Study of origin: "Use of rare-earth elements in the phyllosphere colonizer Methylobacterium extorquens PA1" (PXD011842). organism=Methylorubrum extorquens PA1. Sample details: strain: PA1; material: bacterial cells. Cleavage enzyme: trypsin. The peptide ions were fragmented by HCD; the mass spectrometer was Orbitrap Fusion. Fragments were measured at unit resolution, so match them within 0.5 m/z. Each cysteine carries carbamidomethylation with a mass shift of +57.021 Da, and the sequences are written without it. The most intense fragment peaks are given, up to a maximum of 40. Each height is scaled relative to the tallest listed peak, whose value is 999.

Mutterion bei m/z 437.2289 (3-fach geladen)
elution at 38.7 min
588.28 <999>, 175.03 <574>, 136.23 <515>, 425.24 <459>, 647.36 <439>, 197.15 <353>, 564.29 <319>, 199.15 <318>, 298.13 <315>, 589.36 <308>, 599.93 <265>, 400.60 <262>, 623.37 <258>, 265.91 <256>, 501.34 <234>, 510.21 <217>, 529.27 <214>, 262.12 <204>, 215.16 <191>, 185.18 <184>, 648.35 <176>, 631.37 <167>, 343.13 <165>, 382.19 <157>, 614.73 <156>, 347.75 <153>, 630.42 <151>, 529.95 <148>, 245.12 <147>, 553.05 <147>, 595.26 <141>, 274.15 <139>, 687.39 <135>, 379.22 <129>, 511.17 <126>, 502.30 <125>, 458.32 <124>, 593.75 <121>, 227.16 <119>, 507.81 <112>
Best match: MIHQLVYYSR [almost certain]
Formula: C60H92N16O15S | Matched intensity: 45% | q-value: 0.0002 | Neutral mass: 1308.665 Da | Order not fixed by the main ion series: M1-I2
Assignments: 175.03: y1+; 262.12: y2+; 425.24: y3+; 588.28: y4+; 687.39: y5+; 400.60: y6++; 245.12: b2+; 382.19: b3+; 510.21: b4+; 623.37: b5+; 227.16: b2-H2O+; 136.23: Imm-Y; 589.36: y4+ isotope